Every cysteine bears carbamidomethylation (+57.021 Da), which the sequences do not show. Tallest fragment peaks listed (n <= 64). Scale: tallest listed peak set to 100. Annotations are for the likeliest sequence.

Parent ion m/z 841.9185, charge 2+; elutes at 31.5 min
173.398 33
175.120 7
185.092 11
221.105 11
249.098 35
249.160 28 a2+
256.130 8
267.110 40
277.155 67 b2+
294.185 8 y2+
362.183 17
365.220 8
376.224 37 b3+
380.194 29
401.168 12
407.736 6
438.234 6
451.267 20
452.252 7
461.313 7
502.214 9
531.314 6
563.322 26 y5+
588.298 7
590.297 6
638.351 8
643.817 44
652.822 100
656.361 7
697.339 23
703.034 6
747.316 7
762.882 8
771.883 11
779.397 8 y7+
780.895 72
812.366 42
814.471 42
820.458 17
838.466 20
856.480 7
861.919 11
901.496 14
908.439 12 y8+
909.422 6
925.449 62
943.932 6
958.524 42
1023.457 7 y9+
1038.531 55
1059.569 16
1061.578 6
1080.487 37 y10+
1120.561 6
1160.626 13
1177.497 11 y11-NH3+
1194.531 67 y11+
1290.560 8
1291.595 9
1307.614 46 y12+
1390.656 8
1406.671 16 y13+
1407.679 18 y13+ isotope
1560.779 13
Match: YLVINGDESEPATFK
Estimated probability: 0.99
Formula: C76H115N17O26
Calculated monoisotopic mass: 1681.8199 Da
Error: +1.5 ppm
Explained intensity: 29%
Bonds covered: 9 of 14
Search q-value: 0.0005
Observed mass: 1681.822 Da
Order not fixed by the main ion series: Y1-L2, S9-E10, P11-T13, F14-K15

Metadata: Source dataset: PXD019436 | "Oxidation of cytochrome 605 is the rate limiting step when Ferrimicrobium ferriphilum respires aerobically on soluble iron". Organism(s): Ferrimicrobium acidiphilum DSM 19497. Conditions of this sample: run type: fraction series; strain: DSM 19497; material: cells; fraction: basic reverse phase fraction 08. The enzyme used for digestion was trypsin. Which instrument and fragmentation? Orbitrap Fusion and HCD.